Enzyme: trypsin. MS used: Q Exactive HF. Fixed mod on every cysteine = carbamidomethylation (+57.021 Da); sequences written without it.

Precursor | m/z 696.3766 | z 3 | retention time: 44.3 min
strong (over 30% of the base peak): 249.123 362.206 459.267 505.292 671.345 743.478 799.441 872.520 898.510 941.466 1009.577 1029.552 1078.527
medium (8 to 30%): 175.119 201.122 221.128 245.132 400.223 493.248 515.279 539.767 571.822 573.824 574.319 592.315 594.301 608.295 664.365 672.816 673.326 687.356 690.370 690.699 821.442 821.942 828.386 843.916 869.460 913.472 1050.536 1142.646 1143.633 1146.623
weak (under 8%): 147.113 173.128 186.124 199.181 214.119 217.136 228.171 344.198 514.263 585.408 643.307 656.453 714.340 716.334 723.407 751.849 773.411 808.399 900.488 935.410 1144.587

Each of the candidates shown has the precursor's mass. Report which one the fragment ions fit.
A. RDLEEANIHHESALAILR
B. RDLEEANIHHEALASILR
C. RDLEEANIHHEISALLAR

RDLEEANIHHESALAILR, labeled A. Matching the b and y ions to the spectrum gives 22 for A, 17 for B and 17 for C.

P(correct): 90%
Fragment assignments:
175.119 y1
249.123 b4-NH3++
505.292 y9++
514.263 b4
539.767 b9++
573.824 y10++
585.408 y5
608.295 b10++
643.307 b5
656.453 y6
672.816 b11++
690.370 parent-H2O+++
690.699 parent-NH3+++
714.340 b6
716.334 b12++
743.478 y7
751.849 b13++
808.399 b14++
828.386 b7
843.916 b15++
872.520 y8
913.472 a8
941.466 b8
1009.577 y9
1050.536 a9
1078.527 b9
1146.623 y10